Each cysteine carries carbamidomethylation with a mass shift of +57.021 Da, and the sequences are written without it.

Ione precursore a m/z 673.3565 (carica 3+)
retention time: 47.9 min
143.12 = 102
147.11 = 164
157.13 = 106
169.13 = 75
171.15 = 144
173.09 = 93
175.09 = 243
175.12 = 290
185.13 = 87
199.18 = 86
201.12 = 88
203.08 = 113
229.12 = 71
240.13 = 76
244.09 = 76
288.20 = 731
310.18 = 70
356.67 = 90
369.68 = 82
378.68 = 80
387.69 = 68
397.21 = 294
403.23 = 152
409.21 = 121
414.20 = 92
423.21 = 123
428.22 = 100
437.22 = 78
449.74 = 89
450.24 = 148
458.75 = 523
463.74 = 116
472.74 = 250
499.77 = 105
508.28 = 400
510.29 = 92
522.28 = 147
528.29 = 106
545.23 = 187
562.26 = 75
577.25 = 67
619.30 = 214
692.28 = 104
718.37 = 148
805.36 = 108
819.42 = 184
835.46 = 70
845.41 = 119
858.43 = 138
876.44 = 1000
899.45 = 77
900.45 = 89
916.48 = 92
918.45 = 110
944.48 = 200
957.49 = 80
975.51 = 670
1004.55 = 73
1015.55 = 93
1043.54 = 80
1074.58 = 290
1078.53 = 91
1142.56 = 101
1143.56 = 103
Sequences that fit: {"SGREDKTAVVVGTVTDDLR": "secure, 99%"}
Explained intensity: 56%; Protein: Large ribosomal subunit protein uL15/eL18 domain-containing protein (DPMN_035853, A0A9D4MBF6); Location: 73-91; Species: Dreissena polymorpha
Peak labels:
- y8+, 876.44
- y2+, 288.20
- y9+, 975.51
- y1+, 175.12
- y10+, 1074.58
- b9++, 472.74
- y5+, 619.30
- b9+, 944.48
- b5+, 545.23
- y7+, 819.42
- y3+, 403.23
- y6+, 718.37
- b10++, 522.28
- y8-H2O+, 858.43
- b8++, 423.21
- b8+, 845.41
- b9-H2O++, 463.74
- a10+, 1015.55
- TA internal, 173.09
- a9+, 916.48
- b8-H2O++, 414.20
- TV internal, 201.12
- y9-H2O+, 957.49
- b10+, 1043.54
- b7-H2O++, 378.68
- DL internal, 229.12
- b7++, 387.69

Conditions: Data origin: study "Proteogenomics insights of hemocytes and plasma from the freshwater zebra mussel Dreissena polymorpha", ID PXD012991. Organism: Dreissena polymorpha. The peptides come from proteins digested with trypsin. The experiment used Q Exactive as its mass spectrometer.